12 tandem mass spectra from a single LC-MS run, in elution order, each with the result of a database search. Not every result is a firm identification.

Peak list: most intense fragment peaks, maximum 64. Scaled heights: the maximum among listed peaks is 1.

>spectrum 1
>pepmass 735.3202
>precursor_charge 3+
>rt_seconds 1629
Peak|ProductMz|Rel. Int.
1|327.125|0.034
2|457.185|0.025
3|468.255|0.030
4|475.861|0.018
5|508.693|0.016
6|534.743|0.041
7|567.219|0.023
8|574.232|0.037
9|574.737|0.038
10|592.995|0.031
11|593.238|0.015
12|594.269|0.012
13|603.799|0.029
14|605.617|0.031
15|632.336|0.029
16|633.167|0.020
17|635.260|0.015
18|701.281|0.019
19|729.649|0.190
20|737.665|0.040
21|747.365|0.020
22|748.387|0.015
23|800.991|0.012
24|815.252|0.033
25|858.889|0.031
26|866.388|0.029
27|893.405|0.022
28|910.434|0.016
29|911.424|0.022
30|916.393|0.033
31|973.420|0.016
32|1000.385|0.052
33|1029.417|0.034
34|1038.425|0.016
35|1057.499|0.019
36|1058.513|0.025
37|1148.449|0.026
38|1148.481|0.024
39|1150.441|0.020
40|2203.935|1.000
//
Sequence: ENETHC[+57.0215]TGAFFYDKNENK
Probability correct: 0.90
Error: +5.0 ppm
Intensity explained: 70%
Bond coverage: 7 of 17
Measured neutral mass: 2202.939 Da
Marked peaks: 632.336 [y(5)+] | 747.365 [y(6)+] | 910.434 [y(7)+] | 1057.499 [y(8)+] | 916.393 [y(15)++] | 1000.385 [b(9)+] | 574.232 [b(10)++] | 1029.417 [b(17)++] | 893.405 [y(7)-NH3+] | 594.269 [y(9)-NH3++] | 593.238 [b(5)-H2O+] | 729.649 [precursor-NH3+++] | 2203.935 [precursor+] | 574.737 [b(10)++ 13C]

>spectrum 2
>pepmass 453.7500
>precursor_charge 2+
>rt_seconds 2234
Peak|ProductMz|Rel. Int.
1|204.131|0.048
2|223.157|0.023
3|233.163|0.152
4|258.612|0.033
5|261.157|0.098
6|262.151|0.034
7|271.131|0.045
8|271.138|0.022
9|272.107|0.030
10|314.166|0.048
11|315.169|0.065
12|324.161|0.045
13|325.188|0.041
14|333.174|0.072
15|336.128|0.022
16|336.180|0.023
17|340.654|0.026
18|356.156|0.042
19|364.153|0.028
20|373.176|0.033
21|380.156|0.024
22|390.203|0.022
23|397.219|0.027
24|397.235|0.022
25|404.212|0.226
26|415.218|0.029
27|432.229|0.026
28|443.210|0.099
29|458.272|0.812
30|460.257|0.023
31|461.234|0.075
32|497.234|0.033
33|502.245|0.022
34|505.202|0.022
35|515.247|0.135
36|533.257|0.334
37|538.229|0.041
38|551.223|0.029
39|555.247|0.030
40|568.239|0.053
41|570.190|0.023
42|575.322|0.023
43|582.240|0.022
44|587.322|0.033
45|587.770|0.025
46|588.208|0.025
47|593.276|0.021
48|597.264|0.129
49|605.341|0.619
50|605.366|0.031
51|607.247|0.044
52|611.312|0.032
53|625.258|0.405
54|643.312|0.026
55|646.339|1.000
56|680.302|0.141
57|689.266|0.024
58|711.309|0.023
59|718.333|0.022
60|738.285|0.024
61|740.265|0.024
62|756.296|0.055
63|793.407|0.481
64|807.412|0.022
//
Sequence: LFIEAEGK
Probability correct: 0.99
Error: -0.4 ppm
Intensity explained: 45%
Bond coverage: 6 of 7
Measured neutral mass: 905.485 Da
Marked peaks: 204.131 [y(2)+] | 333.174 [y(3)+] | 404.212 [y(4)+] | 533.257 [y(5)+] | 646.339 [y(6)+] | 793.407 [y(7)+] | 261.157 [b(2)+] | 315.169 [y(3)-H2O+] | 515.247 [y(5)-H2O+] | 233.163 [a(2)+] | 390.203 [FIE internal] | 443.210 [IEAE internal] | 461.234 [FIEA internal]

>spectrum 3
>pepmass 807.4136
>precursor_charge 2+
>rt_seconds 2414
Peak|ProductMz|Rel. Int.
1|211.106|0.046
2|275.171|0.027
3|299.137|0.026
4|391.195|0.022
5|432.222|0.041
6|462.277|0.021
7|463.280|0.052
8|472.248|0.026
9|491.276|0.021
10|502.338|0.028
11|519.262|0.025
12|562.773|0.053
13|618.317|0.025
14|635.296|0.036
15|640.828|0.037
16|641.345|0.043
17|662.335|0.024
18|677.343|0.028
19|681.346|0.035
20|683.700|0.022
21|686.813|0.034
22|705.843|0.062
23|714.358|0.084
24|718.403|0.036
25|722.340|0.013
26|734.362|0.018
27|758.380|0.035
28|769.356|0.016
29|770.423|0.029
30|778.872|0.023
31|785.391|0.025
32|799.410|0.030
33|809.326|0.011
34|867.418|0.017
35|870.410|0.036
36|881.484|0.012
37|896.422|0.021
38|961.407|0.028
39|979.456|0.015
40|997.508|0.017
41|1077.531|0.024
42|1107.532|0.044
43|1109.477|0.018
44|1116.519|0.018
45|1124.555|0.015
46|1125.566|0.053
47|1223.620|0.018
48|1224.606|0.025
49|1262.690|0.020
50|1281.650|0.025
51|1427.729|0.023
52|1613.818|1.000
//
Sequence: VSFGVQDYSEKVQK
Probability correct: 0.99
Error: +1.8 ppm
Intensity explained: 65%
Bond coverage: 10 of 13
Measured neutral mass: 1612.813 Da
Marked peaks: 275.171 [y(2)+] | 502.338 [y(4)+] | 718.403 [y(6)+] | 881.484 [y(7)+] | 1124.555 [y(9)+] | 562.773 [y(9)++] | 1223.620 [y(10)+] | 640.828 [y(11)++] | 1427.729 [y(12)+] | 714.358 [y(12)++] | 391.195 [b(4)+] | 618.317 [b(6)+] | 896.422 [b(8)+] | 734.362 [b(13)++] | 979.456 [y(8)-NH3+] | 1107.532 [y(9)-NH3+] | 705.843 [y(12)-NH3++] | 472.248 [b(5)-H2O+] | 1613.818 [precursor+] | 432.222 [FGVQ internal]

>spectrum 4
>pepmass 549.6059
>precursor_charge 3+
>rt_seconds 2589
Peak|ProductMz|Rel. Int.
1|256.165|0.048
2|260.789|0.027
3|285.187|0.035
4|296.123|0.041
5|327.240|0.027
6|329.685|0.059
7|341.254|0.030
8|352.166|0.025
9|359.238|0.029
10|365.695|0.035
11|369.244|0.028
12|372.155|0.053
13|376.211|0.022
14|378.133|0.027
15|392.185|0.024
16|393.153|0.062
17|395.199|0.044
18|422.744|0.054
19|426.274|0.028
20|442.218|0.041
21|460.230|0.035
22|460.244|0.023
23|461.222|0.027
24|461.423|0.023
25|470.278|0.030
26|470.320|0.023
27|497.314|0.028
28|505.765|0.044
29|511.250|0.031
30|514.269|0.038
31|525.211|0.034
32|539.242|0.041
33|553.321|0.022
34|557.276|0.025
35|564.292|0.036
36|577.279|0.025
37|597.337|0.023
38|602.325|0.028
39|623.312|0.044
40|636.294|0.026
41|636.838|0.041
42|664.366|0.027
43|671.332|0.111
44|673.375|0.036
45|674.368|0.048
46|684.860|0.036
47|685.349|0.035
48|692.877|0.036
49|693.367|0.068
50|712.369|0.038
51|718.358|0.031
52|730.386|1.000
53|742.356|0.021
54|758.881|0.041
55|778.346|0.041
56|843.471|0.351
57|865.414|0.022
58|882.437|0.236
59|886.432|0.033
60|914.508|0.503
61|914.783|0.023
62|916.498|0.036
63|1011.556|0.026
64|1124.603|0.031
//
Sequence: MMNFIKPNPNPSEK
Probability correct: 0.90
Error: +0.1 ppm
Intensity explained: 12%
Bond coverage: 5 of 13
Measured neutral mass: 1645.796 Da
Marked peaks: 460.244 [y(4)+] | 671.332 [y(6)+] | 882.437 [y(8)+] | 505.765 [y(9)++] | 692.877 [y(12)++] | 865.414 [y(8)-NH3+] | 742.356 [b(13)-NH3++]
Apparently also in the isolation window: ALAIGANEAIR, charge 2, m/z 549.82; its peaks: 256.165 [b(3)+] | 426.274 [b(5)+] | 497.314 [b(6)+] | 602.325 [y(5)+] | 730.386 [y(7)+] | 843.471 [y(8)+] | 914.508 [y(9)+]

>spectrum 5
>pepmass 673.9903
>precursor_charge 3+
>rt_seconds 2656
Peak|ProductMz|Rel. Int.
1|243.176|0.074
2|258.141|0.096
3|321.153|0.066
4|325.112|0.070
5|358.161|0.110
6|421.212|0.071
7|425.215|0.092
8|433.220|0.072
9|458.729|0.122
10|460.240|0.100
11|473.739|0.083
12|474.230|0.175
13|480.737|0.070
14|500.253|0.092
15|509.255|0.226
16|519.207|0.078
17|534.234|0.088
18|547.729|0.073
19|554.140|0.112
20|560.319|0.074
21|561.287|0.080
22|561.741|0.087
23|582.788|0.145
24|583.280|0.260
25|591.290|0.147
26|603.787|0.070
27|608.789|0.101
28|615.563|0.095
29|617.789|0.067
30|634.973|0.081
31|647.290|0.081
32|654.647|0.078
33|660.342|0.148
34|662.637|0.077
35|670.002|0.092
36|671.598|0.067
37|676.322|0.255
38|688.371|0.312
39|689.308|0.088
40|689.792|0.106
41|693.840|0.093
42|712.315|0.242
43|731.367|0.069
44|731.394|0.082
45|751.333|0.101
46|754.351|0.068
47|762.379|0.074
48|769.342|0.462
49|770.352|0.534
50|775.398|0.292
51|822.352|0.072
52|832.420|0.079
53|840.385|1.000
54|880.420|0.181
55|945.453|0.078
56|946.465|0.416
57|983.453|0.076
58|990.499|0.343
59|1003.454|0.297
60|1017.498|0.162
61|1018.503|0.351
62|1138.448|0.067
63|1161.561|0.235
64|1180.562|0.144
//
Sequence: SKLAEMATNAYAGESASYR
Probability correct: 0.99
Error: +6.1 ppm
Intensity explained: 41%
Bond coverage: 10 of 18
Measured neutral mass: 2018.949 Da
Marked peaks: 425.215 [y(3)+] | 583.280 [y(5)+] | 712.315 [y(6)+] | 769.342 [y(7)+] | 840.385 [y(8)+] | 1003.454 [y(9)+] | 660.342 [b(6)+] | 731.367 [b(7)+] | 832.420 [b(8)+] | 946.465 [b(9)+] | 473.739 [b(9)++] | 1017.498 [b(10)+] | 509.255 [b(10)++] | 1180.562 [b(11)+] | 321.153 [y(2)-NH3+] | 751.333 [y(7)-H2O+] | 500.253 [b(10)-H2O++] | 617.789 [b(12)-NH3++] | 754.351 [b(15)-NH3++]

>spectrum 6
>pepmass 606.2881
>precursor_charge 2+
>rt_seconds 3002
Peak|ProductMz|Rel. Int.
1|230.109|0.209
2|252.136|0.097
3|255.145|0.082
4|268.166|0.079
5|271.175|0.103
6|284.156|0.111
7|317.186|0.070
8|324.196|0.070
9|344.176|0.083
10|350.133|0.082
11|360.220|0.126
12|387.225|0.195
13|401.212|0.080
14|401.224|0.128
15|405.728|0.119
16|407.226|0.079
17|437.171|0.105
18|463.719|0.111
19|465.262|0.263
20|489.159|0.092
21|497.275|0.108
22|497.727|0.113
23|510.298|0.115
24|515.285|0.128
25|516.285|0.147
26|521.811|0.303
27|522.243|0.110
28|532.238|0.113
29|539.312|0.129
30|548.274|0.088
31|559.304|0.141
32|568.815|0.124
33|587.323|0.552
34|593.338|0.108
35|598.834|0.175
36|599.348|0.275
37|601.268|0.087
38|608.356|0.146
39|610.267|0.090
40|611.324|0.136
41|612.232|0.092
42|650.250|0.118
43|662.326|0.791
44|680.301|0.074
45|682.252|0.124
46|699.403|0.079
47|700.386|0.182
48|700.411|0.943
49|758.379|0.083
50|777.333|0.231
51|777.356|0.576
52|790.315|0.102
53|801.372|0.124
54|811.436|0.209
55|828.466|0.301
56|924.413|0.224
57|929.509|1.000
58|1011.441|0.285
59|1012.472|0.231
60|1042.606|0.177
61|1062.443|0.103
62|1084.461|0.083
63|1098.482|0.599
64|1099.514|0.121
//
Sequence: ISSFDNFEPR
Probability correct: 0.99
Error: -0.2 ppm
Intensity explained: 24%
Bond coverage: 7 of 9
Measured neutral mass: 1210.562 Da
Marked peaks: 401.212 [y(3)+] | 548.274 [y(4)+] | 662.326 [y(5)+] | 777.356 [y(6)+] | 924.413 [y(7)+] | 1011.441 [y(8)+] | 1098.482 [y(9)+] | 255.145 [y(2)-NH3+] | 532.238 [b(5)-H2O+] | 350.133 [SFD internal]

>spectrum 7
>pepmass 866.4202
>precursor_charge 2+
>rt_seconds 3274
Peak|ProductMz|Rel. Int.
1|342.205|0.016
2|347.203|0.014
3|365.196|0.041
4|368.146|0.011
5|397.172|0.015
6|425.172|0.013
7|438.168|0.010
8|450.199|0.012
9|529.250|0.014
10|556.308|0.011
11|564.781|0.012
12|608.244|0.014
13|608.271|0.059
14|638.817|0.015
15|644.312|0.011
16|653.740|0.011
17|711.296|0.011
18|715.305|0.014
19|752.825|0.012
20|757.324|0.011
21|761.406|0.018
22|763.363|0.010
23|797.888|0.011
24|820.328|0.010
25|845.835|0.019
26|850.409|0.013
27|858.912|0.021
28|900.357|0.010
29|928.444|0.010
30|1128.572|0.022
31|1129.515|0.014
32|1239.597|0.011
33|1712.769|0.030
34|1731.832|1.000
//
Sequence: HNLQDSFEASSEVLR
Probability correct: 0.90
Error: +2.0 ppm
Intensity explained: 75%
Bond coverage: 5 of 14
Measured neutral mass: 1730.826 Da
Marked peaks: 761.406 [y(7)+] | 1239.597 [y(11)+] | 797.888 [y(14)++] | 365.196 [b(3)+] | 608.271 [b(5)+] | 1731.832 [precursor+]

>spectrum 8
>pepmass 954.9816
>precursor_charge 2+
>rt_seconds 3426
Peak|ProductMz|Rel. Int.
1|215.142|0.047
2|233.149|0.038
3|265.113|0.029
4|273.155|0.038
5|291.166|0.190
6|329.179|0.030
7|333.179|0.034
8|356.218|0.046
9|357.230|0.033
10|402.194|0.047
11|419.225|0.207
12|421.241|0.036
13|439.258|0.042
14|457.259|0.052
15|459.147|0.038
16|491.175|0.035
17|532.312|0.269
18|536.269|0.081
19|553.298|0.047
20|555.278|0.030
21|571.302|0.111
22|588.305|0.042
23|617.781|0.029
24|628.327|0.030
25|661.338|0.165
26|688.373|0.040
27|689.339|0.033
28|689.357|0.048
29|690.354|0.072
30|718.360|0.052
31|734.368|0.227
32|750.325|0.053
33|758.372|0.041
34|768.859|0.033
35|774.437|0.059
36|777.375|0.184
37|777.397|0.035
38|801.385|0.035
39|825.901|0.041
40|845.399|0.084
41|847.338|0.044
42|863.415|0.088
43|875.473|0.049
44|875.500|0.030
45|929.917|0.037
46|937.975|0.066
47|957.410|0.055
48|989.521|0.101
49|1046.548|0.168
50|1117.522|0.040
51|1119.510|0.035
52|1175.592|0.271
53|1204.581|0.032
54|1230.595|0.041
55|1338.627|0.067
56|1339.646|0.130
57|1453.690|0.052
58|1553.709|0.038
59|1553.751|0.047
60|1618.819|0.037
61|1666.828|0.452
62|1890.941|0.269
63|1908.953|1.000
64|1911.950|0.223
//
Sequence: EIITNYEGNTLELQGSK
Probability correct: 0.99
Error: +0.5 ppm
Intensity explained: 70%
Bond coverage: 13 of 16
Measured neutral mass: 1907.949 Da
Marked peaks: 291.166 [y(3)+] | 419.225 [y(4)+] | 532.312 [y(5)+] | 661.338 [y(6)+] | 774.437 [y(7)+] | 875.473 [y(8)+] | 989.521 [y(9)+] | 1046.548 [y(10)+] | 1175.592 [y(11)+] | 588.305 [y(11)++] | 1338.627 [y(12)+] | 1553.751 [y(14)+] | 777.375 [y(14)++] | 1666.828 [y(15)+] | 356.218 [b(3)+] | 457.259 [b(4)+] | 571.302 [b(5)+] | 734.368 [b(6)+] | 863.415 [b(7)+] | 1618.819 [b(14)+] | 273.155 [y(3)-H2O+] | 402.194 [y(4)-NH3+] | 768.859 [y(14)-NH3++] | 439.258 [b(4)-H2O+] | 553.298 [b(5)-H2O+] | 845.399 [b(7)-H2O+] | 1117.522 [b(10)-H2O+] | 1230.595 [b(11)-H2O+] | 215.142 [a(2)+] | 1908.953 [precursor+] | 329.179 [ITN internal]

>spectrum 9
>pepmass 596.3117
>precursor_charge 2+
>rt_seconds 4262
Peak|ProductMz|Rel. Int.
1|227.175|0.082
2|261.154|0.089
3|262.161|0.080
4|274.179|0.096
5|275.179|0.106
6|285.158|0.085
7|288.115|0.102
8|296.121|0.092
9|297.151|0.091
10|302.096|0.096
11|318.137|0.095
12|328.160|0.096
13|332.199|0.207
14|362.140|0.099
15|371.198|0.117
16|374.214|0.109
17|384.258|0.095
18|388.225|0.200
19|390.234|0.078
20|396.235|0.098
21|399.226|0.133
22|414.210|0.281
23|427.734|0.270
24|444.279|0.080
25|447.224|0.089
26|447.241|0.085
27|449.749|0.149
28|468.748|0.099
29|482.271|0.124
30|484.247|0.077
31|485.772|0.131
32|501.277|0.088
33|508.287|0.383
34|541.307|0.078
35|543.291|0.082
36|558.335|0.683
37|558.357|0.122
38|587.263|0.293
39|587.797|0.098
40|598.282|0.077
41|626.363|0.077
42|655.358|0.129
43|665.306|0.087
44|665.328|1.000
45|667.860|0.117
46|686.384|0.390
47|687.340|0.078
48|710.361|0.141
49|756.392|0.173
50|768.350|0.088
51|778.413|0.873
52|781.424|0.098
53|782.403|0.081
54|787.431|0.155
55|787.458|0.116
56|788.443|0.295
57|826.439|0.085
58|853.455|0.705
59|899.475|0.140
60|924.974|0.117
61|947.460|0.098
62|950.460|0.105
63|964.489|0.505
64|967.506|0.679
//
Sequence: LNWLFADANK
Probability correct: 0.99
Error: +0.4 ppm
Intensity explained: 28%
Bond coverage: 6 of 9
Measured neutral mass: 1190.609 Da
Marked peaks: 261.154 [y(2)+] | 332.199 [y(3)+] | 447.224 [y(4)+] | 665.328 [y(6)+] | 778.413 [y(7)+] | 964.489 [y(8)+] | 414.210 [b(3)+] | 947.460 [y(8)-NH3+] | 587.797 [precursor-NH3++] | 447.241 [WLF internal]

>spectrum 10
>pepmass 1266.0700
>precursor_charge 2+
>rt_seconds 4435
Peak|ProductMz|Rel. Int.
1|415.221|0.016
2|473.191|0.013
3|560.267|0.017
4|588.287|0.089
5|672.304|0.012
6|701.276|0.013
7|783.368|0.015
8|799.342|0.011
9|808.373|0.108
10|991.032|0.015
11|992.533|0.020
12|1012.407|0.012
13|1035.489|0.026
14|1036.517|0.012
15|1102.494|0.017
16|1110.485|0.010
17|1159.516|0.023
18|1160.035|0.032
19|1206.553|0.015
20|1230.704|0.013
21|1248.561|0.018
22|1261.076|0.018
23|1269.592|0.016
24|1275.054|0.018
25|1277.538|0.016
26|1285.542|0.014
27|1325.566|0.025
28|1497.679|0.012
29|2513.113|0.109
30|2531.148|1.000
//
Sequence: DVNLNDEFYDTGLNIGYGQNNR
Probability correct: 0.60
Measured neutral mass: 2530.125 Da
Marked peaks: 588.287 [y(5)+] | 808.373 [y(7)+] | 1035.489 [y(9)+] | 1110.485 [b(9)+] | 2531.148 [precursor+]

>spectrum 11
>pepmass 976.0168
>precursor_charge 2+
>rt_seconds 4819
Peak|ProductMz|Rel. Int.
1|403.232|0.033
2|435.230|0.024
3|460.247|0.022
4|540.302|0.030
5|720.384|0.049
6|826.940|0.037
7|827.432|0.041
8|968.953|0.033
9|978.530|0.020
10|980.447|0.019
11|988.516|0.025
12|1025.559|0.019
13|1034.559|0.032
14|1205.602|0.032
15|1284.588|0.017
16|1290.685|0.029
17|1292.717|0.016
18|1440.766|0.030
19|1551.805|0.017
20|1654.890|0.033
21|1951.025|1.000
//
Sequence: DALTLFQQAFDLKGVER
Probability correct: 0.90
Error: -1.0 ppm
Intensity explained: 73%
Bond coverage: 5 of 16
Measured neutral mass: 1950.019 Da
Marked peaks: 403.232 [y(3)+] | 460.247 [y(4)+] | 1034.559 [y(9)+] | 1290.685 [y(11)+] | 988.516 [b(9)+] | 1951.025 [precursor+]

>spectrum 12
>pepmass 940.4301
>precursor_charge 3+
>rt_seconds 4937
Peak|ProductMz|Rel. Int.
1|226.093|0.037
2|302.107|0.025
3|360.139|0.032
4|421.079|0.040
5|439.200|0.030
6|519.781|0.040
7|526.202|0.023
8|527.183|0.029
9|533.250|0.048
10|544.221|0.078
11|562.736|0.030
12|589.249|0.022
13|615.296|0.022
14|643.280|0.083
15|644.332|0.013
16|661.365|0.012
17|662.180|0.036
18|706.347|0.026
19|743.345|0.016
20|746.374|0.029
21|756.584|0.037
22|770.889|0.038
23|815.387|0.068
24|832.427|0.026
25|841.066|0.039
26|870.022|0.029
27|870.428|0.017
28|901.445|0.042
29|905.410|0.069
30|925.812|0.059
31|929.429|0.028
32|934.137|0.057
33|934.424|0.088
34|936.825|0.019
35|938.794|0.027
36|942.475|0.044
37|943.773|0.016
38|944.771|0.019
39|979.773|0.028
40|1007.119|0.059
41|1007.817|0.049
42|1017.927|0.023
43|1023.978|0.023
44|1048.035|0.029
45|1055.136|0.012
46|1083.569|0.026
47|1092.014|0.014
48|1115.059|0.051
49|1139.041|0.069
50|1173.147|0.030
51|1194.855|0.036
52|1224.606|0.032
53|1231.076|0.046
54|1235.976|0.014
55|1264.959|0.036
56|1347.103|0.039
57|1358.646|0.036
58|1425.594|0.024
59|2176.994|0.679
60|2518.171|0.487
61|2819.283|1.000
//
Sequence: DWGGQVMDDYLSAIDDVAKESYVDK
Probability correct: 0.60
Measured neutral mass: 2818.268 Da
Marked peaks: 519.781 [y(9)++] | 2176.994 [y(19)+] | 1231.076 [y(22)++] | 2518.171 [y(23)+] | 544.221 [b(5)+] | 643.280 [b(6)+] | 526.202 [b(5)-H2O+] | 527.183 [b(5)-NH3+] | 934.424 [precursor-H2O+++] | 2819.283 [precursor+]

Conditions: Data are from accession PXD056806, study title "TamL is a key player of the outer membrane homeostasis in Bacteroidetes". The sample material stems from Flavobacterium johnsoniae. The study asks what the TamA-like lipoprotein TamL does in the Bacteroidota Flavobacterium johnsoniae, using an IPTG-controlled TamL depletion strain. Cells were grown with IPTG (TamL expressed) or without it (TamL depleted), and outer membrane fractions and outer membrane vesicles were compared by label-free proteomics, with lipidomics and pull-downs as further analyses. Experimental condition: medium: CYE medium. Proteolysis was carried out with trypsin. Recorded on timsTOF Pro.